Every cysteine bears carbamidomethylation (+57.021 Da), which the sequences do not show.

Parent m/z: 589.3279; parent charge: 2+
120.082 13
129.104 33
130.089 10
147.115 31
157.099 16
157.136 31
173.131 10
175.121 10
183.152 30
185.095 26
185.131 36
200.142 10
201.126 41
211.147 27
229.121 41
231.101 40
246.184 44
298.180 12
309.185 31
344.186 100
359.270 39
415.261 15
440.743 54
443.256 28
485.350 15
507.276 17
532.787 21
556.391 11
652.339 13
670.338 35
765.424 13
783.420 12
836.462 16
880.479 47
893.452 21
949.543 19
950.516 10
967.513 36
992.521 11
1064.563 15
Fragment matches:
y1 175.121
y4 507.276
y5 670.338
y6 783.420
y7 880.479
y7^2 440.743
y8 967.513
y9 1064.563
y9^2 532.787
b2 211.147
b3 298.180
a2 183.152
imm. F 120.082
Candidate sequences: {"IPSPIYGFQR": 0.99}
PTMs: none | Molecular formula: C56H84N14O14 | Calculated mass: 1176.6291 Da | Intensity explained: 32% | Precursor neutral mass: 1176.641 Da | Order not fixed by the main ion series: G7-Q9

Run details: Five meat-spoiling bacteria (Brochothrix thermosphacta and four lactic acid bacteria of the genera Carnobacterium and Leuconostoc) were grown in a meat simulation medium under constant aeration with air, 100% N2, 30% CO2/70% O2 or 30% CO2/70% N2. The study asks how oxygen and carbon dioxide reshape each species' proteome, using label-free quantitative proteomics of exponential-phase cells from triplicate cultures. The sample: material: bacterial cells; medium: meat simulation medium; time: exponential growth phase. Proteolysis: trypsin. Instrument and fragmentation method: Q Exactive HF-X, HCD.